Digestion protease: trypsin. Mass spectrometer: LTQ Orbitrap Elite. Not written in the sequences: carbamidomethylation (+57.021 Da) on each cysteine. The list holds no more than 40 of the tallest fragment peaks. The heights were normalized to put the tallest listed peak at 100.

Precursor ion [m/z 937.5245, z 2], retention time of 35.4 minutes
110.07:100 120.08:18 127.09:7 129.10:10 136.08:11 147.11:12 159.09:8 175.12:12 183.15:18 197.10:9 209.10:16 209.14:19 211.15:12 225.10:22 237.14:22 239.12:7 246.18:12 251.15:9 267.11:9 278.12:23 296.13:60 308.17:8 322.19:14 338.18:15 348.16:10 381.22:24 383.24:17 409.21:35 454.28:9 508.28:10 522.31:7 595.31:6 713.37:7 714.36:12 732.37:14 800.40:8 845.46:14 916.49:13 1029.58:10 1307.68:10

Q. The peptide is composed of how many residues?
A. A total of 17 residues.

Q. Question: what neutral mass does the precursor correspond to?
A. In daltons, 1873.034, from (m/z − 1.00728) × 2.

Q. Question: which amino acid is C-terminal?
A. Lysine [K].

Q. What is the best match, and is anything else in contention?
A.
#1 [-17.0265]-QSPLVSHLALYDIAHVK: 99%

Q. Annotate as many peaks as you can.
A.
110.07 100 imm. H
120.08 18 none
127.09 7 none
129.10 10 y1-H2O
136.08 11 imm. Y
147.11 12 y1
159.09 8 none
175.12 12 none
183.15 18 int PL-CO
197.10 9 int SH-CO
209.10 16 int AH
209.14 19 int HV-CO
211.15 12 int PL
225.10 22 int SH
237.14 22 int HV
239.12 7 none
246.18 12 y2
251.15 9 int HL
267.11 9 none
278.12 23 b3-H2O
296.13 60 b3
308.17 8 int AHV
322.19 14 int HLA
338.18 15 int SHL
348.16 10 none
381.22 24 a4
383.24 17 y3
409.21 35 b4
454.28 9 y4
508.28 10 b5
522.31 7 none
595.31 6 b6
713.37 7 none
714.36 12 b7-H2O
732.37 14 b7
800.40 8 none
845.46 14 b8
916.49 13 b9
1029.58 10 b10
1307.68 10 b12

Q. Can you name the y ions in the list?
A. y1, y2, y3 and y4.

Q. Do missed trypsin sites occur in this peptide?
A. None were missed.

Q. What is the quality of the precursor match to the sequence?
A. The m/z calculates to 937.5122, so the error is +13.2 ppm.